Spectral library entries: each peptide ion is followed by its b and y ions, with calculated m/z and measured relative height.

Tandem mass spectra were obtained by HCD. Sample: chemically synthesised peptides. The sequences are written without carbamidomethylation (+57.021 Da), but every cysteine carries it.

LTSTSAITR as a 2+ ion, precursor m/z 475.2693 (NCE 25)
175.119,2 [y1]
215.139,53 [b2]
274.164,1 [y5^2+]
276.167,4 [y2]
302.171,1 [b3]
324.687,1 [y6^2+]
368.203,3 [y7^2+]
389.251,6 [y3]
403.219,1 [b4]
418.727,4 [y8^2+]
460.288,10 [y4]
490.251,1 [b5]
547.320,20 [y5]
561.288,1 [b6]
648.367,16 [y6]
674.372,1 [b7]
735.400,100 [y7]
775.420,1 [b8]
836.447,20 [y8]

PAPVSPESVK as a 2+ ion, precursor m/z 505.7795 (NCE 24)
147.113,2 [y1]
169.097,21 [b2]
246.181,1 [y2]
266.150,1 [b3]
333.213,1 [y3]
365.218,1 [b4]
421.735,100 [y8^2+]
452.250,1 [b5]
457.253,6 [y9^2+]
559.309,2 [y5]
646.341,9 [y6]
678.346,1 [b7]
745.409,3 [y7]
842.462,33 [y8]
864.446,1 [b9]
913.499,3 [y9]

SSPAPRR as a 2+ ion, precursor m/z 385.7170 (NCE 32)
175.071,17 [b2]
175.119,69 [y1]
298.685,100 [y5^2+]
342.201,43 [y6^2+]
428.273,25 [y3]
596.363,30 [y5]